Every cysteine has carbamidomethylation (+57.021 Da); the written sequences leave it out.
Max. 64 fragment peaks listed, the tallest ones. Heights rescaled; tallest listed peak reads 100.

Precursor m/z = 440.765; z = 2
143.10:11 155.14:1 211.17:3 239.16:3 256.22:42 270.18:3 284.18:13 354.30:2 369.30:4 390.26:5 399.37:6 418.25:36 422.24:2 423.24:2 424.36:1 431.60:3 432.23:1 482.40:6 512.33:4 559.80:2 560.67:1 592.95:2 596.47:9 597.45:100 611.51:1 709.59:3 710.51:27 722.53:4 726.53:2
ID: AVIDLVDK[+8.0142]
Confidence: very strong, 99%
Modified residues: a heavy SILAC label on K8
Formula: C33[13C]6H69N7[15N]2O13
Explained intensity: 73%
Source protein: 4-hydroxy-tetrahydrodipicolinate synthase (dapA, A0AAE3D3T6)
Protein positions: 64-71
Residues the ladder does not order: A1-V2
Labelled peaks:
143.10	a2
256.22	a3
270.18	y2
284.18	b3
369.30	y3
399.37	b4
482.40	y4
512.33	b5
597.45	y5
611.51	b6
710.51	y6
726.53	b7

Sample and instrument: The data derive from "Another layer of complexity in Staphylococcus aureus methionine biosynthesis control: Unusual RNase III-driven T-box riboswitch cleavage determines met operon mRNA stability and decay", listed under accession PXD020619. Material from Staphylococcus aureus subsp. aureus str. Newman was analysed. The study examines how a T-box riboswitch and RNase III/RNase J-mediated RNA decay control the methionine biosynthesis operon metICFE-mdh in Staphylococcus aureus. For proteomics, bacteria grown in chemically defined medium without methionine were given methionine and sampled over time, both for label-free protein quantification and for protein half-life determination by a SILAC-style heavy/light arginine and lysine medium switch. Digestion protease: trypsin. Fragment masses are of low resolution, good to about 0.5 m/z.